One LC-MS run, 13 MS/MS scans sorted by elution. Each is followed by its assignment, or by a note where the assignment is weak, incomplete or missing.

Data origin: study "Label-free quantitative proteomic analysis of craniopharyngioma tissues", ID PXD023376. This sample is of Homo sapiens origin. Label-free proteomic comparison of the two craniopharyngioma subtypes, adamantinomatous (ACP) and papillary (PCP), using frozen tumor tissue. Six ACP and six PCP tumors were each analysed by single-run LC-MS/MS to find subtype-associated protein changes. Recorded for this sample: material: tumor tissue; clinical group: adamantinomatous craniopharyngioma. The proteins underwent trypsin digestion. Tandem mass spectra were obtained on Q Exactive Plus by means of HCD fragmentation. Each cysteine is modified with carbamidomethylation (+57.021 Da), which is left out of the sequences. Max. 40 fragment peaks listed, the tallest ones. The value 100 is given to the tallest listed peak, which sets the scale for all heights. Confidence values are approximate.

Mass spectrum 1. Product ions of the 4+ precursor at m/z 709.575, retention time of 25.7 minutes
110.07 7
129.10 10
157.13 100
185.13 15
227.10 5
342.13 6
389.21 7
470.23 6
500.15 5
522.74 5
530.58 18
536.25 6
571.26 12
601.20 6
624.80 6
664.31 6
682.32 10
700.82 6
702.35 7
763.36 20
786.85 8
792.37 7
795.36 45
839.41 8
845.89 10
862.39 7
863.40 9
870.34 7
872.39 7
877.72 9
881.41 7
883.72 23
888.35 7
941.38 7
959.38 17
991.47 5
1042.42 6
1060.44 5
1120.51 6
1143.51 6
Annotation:
H immonium 110.07
y1-H2O 129.10
a2 157.13
b2 185.13
PE internal 227.10
PED internal 342.13
y3 389.21
N(+0.98)SCH internal 500.15
y13 3+ 530.58
y4 536.25
y10 2+ 624.80
y5 664.31
y11 2+ 682.32
y13-CH4SO 2+ 763.36
y13-NH3 2+ 786.85
y6 792.37
y13 2+ 795.36
y14 2+ 845.89
y7 863.40
y15 2+ 881.41
y23 3+ 883.72
b9-H2O 941.38
b9 959.38
y8 991.47
y9 1120.51
b11 1143.51
Peptide call: AIN(+0.98)SCHTSSLATPEDKEQAQQM(+15.99)NQK with an M+2 precursor - highly likely, 90%

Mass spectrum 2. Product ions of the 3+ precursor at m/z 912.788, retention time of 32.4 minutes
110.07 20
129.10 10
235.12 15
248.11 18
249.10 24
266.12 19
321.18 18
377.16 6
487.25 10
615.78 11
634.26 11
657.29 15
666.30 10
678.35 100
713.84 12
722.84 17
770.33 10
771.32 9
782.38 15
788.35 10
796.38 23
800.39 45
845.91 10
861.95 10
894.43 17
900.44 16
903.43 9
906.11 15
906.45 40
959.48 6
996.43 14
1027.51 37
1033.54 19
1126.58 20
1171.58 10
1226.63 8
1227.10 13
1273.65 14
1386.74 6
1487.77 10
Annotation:
H immonium 110.07
y1-H2O 129.10
HP internal 235.12
b2-H2O 248.11
b2-NH3 249.10
b2 266.12
y3 321.18
b3-NH3 377.16
b11-NH3 2+ 615.78
b6-NH3 634.26
b12-NH3 2+ 666.30
b13-NH3 2+ 722.84
b7-H2O 770.33
b7-NH3 771.32
y8-H2O 782.38
b7 788.35
b14-NH3 2+ 796.38
y8 800.39
b15-NH3 2+ 845.91
parent-H2O 3+ 906.11
parent-NH3 3+ 906.45
b18-NH3 2+ 959.48
b9-NH3 996.43
y11 1027.51
y20-H2O 2+ 1033.54
y12 1126.58
y13 1273.65
y14 1386.74
y15 1487.77
Peptide call: QHQGAEHPQPHTLFVGGLPASSHSSK with an M+2 precursor - highly likely, 90%

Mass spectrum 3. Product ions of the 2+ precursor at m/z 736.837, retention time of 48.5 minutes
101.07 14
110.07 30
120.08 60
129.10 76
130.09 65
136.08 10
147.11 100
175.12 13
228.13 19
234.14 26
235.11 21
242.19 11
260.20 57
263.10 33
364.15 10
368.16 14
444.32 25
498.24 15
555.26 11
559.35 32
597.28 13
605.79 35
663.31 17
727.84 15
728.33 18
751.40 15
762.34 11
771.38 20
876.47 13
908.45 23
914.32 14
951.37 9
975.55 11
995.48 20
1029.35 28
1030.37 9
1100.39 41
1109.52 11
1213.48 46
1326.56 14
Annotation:
H immonium 110.07
F immonium 120.08
y1-H2O 129.10
y1-NH3 130.09
y1 147.11
a2 235.11
y2-H2O 242.19
y2 260.20
b2 263.10
b3 364.15
y4 444.32
y9 2+ 498.24
y10 2+ 555.26
y5 559.35
y11-NH3 2+ 597.28
y11 2+ 605.79
y12 2+ 663.31
parent-H2O 2+ 727.84
parent-NH3 2+ 728.33
y7 771.38
y8 908.45
b8 914.32
y9 995.48
b9 1029.35
b10 1100.39
y10 1109.52
b11 1213.48
b12 1326.56
Peptide call: FDTNSHN(-17.03)DDALLK - more likely than not, 75%; else something unlisted - less likely, 25%

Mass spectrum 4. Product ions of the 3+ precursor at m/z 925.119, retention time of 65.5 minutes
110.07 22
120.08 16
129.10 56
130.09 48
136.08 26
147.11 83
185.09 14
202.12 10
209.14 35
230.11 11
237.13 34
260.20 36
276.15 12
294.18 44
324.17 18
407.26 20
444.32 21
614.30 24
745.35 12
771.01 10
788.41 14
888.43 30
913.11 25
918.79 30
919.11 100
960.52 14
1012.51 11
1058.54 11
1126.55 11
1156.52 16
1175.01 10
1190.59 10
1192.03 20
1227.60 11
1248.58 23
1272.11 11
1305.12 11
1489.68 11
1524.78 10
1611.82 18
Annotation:
H immonium 110.07
F immonium 120.08
y1-H2O 129.10
y1-NH3 130.09
Y immonium 136.08
y1 147.11
QT-CO internal 202.12
QT internal 230.11
y2 260.20
y4 444.32
y11 2+ 614.30
y13 2+ 745.35
y7 788.41
parent-H2O 3+ 918.79
parent-NH3 3+ 919.11
y9 1012.51
y10 1126.55
b20-NH3 2+ 1156.52
b21-NH3 2+ 1192.03
y11 1227.60
b22-NH3 2+ 1248.58
b23-NH3 2+ 1305.12
y13 1489.68
Peptide call: TGQ(+0.98)IFKQTYSKFDTNSHNDDALLK with an M+1 precursor - about even, 40%; else TGQIFKQ(+0.98)TYSKFDTNSHNDDALLK with an M+1 precursor - less likely, 35%; else TGQIFKQTYSKFDTNSHNDDALLK with an M+2 precursor - less likely, 15%
A deamidated peptide is hard to tell from a heavier isotope of the unmodified one.

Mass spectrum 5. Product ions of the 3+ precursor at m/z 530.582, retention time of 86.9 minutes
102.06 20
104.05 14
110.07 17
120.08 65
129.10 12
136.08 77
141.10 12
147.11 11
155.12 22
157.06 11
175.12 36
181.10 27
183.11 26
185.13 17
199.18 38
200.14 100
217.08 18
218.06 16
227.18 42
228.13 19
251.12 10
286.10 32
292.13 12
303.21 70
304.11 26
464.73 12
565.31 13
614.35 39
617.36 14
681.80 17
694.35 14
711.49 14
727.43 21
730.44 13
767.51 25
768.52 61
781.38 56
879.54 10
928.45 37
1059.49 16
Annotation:
E immonium 102.06
M immonium 104.05
F immonium 120.08
y1 175.12
a2 200.14
SE internal 217.08
b2 228.13
SSE-H2O internal 286.10
y2 303.21
SSE internal 304.11
y7 2+ 464.73
y4 565.31
y11 2+ 681.80
y5 694.35
y6 781.38
y7 928.45
y8 1059.49
Peptide call: NLSSEMFSEFDKR - almost certain, 99%

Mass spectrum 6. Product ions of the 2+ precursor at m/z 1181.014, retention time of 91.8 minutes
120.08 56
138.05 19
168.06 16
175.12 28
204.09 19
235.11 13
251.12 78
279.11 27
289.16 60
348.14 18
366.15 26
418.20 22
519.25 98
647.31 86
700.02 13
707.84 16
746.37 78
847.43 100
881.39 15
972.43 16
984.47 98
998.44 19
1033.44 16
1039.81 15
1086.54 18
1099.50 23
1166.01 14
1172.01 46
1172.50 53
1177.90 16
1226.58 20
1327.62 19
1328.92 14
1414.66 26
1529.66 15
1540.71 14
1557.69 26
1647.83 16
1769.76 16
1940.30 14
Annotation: nothing assigned
Peptide call: unidentified

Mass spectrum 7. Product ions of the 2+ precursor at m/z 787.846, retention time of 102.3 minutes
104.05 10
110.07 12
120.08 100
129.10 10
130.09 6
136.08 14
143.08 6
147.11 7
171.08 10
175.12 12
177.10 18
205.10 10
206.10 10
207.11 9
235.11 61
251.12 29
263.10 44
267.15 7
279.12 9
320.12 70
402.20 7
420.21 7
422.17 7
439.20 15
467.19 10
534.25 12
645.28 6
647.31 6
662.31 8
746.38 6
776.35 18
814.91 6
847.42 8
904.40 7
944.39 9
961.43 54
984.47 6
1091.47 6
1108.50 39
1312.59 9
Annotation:
F immonium 120.08
y1-H2O 129.10
y1-NH3 130.09
y1 147.11
FG-CO internal 177.10
FG internal 205.10
a2 235.11
b2 263.10
b3 320.12
y4-H2O 402.20
y4 420.21
a4 439.20
b4 467.19
y5 534.25
y6-NH3 645.28
y6 662.31
y7 776.35
y8 904.40
y9 961.43
y10-NH3 1091.47
y10 1108.50
y12 1312.59
Peptide call: DFGFFGQNQNTGS(+27.99)K - about even, 60%; else DFGFFGQNQNT(+27.99)GSK - less likely, 30%
The fragments leave the site open.

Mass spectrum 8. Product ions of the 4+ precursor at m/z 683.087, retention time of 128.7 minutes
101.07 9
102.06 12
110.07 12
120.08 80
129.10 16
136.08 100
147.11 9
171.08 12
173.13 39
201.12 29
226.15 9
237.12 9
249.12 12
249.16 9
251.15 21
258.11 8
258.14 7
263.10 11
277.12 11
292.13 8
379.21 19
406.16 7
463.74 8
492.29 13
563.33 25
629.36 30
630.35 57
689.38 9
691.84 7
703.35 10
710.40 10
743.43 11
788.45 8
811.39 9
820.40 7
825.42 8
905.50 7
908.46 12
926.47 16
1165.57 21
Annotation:
Q immonium 101.07
E immonium 102.06
H immonium 110.07
F immonium 120.08
y1-H2O 129.10
Y immonium 136.08
y1 147.11
PK internal 226.15
EF-CO internal 249.12
b2 251.15
QE internal 258.11
y4-H2O 2+ 258.14
FD internal 263.10
EF internal 277.12
YQ internal 292.13
b3 379.21
EFE internal 406.16
b8 2+ 463.74
b4 492.29
b5 563.33
y5 630.35
y11 2+ 691.84
b6 710.40
y6 743.43
y13-H2O 2+ 811.39
y13 2+ 820.40
b7 825.42
b8-H2O 908.46
b8 926.47
Peptide call: LHQLAFDTYQEFEEAYIPKEQ(+0.98)K with an M+1 precursor - highly likely, 85%; else something unlisted - less likely, 15%

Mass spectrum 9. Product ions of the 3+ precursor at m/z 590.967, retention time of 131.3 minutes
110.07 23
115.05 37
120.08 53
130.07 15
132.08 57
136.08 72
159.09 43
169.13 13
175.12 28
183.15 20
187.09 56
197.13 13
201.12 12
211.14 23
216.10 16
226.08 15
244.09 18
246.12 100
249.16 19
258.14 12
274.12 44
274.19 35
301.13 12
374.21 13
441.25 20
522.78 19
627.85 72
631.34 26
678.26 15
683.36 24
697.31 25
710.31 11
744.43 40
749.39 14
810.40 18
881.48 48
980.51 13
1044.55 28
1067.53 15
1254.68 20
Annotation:
H immonium 110.07
Y immonium 136.08
W immonium 159.09
y1 175.12
PL-CO internal 183.15
PL internal 211.14
NE-CO internal 216.10
NE-H2O internal 226.08
NE internal 244.09
a2 246.12
b2 274.12
y2 274.19
WN internal 301.13
PLY internal 374.21
y7 2+ 441.25
y8 2+ 522.78
y10 2+ 627.85
y5 631.34
y11-H2O 2+ 683.36
b6-NH3 710.31
y6 744.43
y12 2+ 749.39
y7 881.48
y8 1044.55
y10 1254.68
Peptide call: SWNEPLYHLVT(+27.99)EVR - highly likely, 85%; else something unlisted - less likely, 15%

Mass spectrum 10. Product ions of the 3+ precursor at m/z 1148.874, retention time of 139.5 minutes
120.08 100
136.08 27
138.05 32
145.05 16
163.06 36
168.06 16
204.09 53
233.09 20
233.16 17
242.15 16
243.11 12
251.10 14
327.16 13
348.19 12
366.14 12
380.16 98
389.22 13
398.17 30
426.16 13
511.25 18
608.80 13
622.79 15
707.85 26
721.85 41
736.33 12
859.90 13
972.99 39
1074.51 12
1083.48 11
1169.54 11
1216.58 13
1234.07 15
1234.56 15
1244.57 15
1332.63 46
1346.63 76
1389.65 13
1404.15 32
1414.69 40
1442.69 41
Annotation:
F immonium 120.08
Y immonium 136.08
b2-H2O 233.09
LQ internal 242.15
QN internal 243.11
b2 251.10
PQT internal 327.16
SFL internal 348.19
b3-H2O 380.16
FLQ internal 389.22
b3 398.17
b4 511.25
y10 2+ 608.80
y12 2+ 707.85
b6-NH3 736.33
y10 1216.58
y21 2+ 1234.07
y23 2+ 1346.63
y12 1414.69
Peptide call: YSFLQNPQTSLCFS(+27.99)ESIPTPSNREETQQK - less likely, 10%; else YSFLQNPQTSLCFSES(+27.99)IPTPSNREETQQK - less likely, 10%; else YSFLQNPQTSLCFSESIPTPS(+27.99)NREETQQK - less likely, 5%; else something unlisted - more likely than not, 75%
The fragments leave the site open.

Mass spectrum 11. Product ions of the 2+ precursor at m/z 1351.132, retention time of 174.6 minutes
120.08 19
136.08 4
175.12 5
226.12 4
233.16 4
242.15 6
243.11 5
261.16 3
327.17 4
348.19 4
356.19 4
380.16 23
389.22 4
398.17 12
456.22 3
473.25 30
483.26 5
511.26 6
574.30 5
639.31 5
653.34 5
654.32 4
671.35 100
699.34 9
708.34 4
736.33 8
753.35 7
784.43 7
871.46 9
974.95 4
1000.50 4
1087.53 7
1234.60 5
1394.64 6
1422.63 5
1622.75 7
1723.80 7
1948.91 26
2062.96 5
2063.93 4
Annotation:
F immonium 120.08
Y immonium 136.08
y1 175.12
PQ internal 226.12
FL-CO internal 233.16
LQ internal 242.15
QN internal 243.11
FL internal 261.16
PQT internal 327.17
SFL internal 348.19
LQN internal 356.19
b3-H2O 380.16
FLQ internal 389.22
b3 398.17
y4-NH3 456.22
y4 473.25
a4 483.26
b4 511.26
y5 574.30
b5 639.31
y6-H2O 653.34
y6-NH3 654.32
y6 671.35
b6-NH3 736.33
b6 753.35
y7 784.43
y8 871.46
y17 2+ 974.95
y9 1000.50
y10 1087.53
y11 1234.60
y12 1394.64
y14 1622.75
y15 1723.80
y17 1948.91
y18 2062.96
Peptide call: YSFLQNPQTS(+27.99)LCFSESIPTPSNR - highly likely, 85%; else something unlisted - less likely, 15%

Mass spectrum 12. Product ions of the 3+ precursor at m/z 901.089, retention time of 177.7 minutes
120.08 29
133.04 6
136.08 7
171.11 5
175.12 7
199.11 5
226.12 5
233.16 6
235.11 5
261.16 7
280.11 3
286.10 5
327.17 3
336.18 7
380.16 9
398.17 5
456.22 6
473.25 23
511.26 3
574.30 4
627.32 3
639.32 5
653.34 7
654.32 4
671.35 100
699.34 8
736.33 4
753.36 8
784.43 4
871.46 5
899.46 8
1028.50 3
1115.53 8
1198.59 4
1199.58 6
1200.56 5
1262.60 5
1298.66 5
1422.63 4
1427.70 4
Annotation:
F immonium 120.08
C(cam) immonium 133.04
Y immonium 136.08
PT-CO internal 171.11
y1 175.12
PT internal 199.11
PQ internal 226.12
FL-CO internal 233.16
SF internal 235.11
FL internal 261.16
PQT internal 327.17
y6 2+ 336.18
b3-H2O 380.16
b3 398.17
y4-NH3 456.22
y4 473.25
b4 511.26
y5 574.30
b5 639.32
y6-H2O 653.34
y6-NH3 654.32
y6 671.35
b6-NH3 736.33
b6 753.36
y7 784.43
y8 899.46
y9 1028.50
y10 1115.53
y11 1262.60
y12 1422.63
Peptide call: YSFLQNPQTSLCFSES(+27.99)IPTPSNR - highly likely, 85%; else something unlisted - less likely, 15%

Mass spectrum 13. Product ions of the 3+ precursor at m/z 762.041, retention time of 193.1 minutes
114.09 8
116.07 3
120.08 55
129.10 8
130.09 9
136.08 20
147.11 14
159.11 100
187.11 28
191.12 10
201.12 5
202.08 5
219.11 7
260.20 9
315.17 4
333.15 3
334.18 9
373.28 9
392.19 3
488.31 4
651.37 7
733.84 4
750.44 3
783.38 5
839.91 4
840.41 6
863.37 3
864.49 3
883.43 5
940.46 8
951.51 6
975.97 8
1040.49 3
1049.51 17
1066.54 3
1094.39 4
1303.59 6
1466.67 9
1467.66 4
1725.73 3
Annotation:
F immonium 120.08
y1-H2O 129.10
y1-NH3 130.09
Y immonium 136.08
y1 147.11
a2 159.11
b2 187.11
FA-CO internal 191.12
SL internal 201.12
NS internal 202.08
FA internal 219.11
y2 260.20
NSL internal 315.17
FAN internal 333.15
b3 334.18
y3 373.28
y4 488.31
y5 651.37
y13 2+ 733.84
y6 750.44
y14 2+ 783.38
y15 2+ 839.91
y15 2+ iso1 840.41
y7 864.49
y16 2+ 883.43
y17 2+ 940.46
y8 951.51
y18 2+ 975.97
y19 2+ 1049.51
y13 1466.67
Peptide call: SVFANSLVYGASDSNVYDLLK, carrying a sodium ion in place of a proton (+21.982 Da) at an undetermined site - highly likely, 90%